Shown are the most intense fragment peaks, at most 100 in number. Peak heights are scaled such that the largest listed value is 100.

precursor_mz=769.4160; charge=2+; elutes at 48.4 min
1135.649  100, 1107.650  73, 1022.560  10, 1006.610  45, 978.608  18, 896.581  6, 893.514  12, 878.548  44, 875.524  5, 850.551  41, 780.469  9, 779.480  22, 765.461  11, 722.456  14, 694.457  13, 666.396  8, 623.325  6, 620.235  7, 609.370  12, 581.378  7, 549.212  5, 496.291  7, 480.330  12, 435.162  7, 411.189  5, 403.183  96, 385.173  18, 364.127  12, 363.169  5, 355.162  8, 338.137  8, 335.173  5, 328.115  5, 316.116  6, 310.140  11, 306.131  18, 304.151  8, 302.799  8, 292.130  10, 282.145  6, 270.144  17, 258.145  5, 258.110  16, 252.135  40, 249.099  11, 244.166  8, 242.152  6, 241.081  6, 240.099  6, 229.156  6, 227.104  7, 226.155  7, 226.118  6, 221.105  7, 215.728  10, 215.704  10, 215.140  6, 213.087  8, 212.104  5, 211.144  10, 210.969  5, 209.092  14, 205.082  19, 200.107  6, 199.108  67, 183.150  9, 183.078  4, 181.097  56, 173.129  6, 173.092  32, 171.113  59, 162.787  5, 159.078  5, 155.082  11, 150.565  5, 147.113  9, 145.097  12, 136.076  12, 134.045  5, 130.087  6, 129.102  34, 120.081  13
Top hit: LPLREIGVQEPTAD (very high)
Modified residues: none; Monoisotopic mass: 1536.8148 Da; Explained intensity: 49%; Specificity: one end was not made by the enzyme
Assigned peaks:
- 134.045: y1
- 183.150: a2
- 205.082: y2
- 211.144: b2
- 252.135: int(PTA-H2O)
- 270.144: int(PTA)
- 306.131: y3
- 355.162: int(QEP)
- 385.173: y4-H2O
- 403.183: y4
- 480.330: b4
- 496.291: int(PLRE)
- 581.378: a5
- 609.370: b5
- 666.396: int(PLREIG)
- 722.456: b6
- 779.480: b7
- 850.551: a8
- 878.548: b8
- 978.608: a9
- 1006.610: b9
- 1107.650: a10
- 1135.649: b10

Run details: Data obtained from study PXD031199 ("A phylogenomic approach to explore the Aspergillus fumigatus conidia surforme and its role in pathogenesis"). Trypsin shaving of the conidial surface of four Aspergillus species (A. fumigatus, A. fischeri, A. oerlinghausenensis, A. lentulus) in resting and swollen (4 h germinated) conidia. The aim is to find surface proteins unique to A. fumigatus. Three biological replicates per species. Sample details: material: conidial surface peptides (trypsin shaving); medium: potato dextrose agar. Peptides were generated by digestion with trypsin. Acquired on Q Exactive HF.